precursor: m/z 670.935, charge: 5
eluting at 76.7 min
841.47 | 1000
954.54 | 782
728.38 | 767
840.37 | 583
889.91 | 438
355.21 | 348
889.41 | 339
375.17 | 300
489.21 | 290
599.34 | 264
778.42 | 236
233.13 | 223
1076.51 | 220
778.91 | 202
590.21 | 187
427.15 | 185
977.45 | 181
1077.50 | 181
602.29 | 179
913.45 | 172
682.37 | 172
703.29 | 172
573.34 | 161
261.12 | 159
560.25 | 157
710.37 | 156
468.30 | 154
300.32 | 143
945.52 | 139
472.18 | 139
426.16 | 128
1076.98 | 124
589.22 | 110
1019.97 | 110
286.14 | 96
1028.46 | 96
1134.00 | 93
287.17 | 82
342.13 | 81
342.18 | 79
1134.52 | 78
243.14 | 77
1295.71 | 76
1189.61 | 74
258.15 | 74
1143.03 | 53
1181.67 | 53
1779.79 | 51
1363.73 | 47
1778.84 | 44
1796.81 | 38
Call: QAEDYLYYKHVNGDVPYNNLLIEMLHAK (confidence 0.90)
Calculated mass: 3349.6441 Da
Protein match: Nuclear receptor subfamily 5 group A member 2 (Nr5a2, P45448)
Peak identities: y7 (841.47), y8 (954.54), y6 (728.38), b14-NH3^2+ (840.37), b15-NH3^2+ (889.91), y3 (355.21), b15-H2O^2+ (889.41), PYN internal (375.17), PYNN internal (489.21), y5 (599.34), y13^2+ (778.42), PY-CO internal (233.13), b18-H2O^2+ (1076.51), b5-NH3 (590.21), b4-NH3 (427.15), PYNNL internal (602.29), b6-NH3 (703.29), PY internal (261.12), y6-H2O (710.37), y4 (468.30), b4-H2O (426.16), b18-NH3^2+ (1076.98), b5-H2O (589.22), b17-NH3^2+ (1019.97), b17^2+ (1028.46), b19-NH3^2+ (1134.00), NNL internal (342.18), IE internal (243.14), y11 (1295.71), y10 (1181.67), y23-H2O^2+ (1363.73), b15-NH3 (1778.84)

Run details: Organism(s): Mus musculus. Sample details: material: nuclear extract; extract: GFP-trap immunoprecipitate. Peptides were produced with trypsin as the protease. Instrument: Q Exactive HF-X; fragmentation: HCD.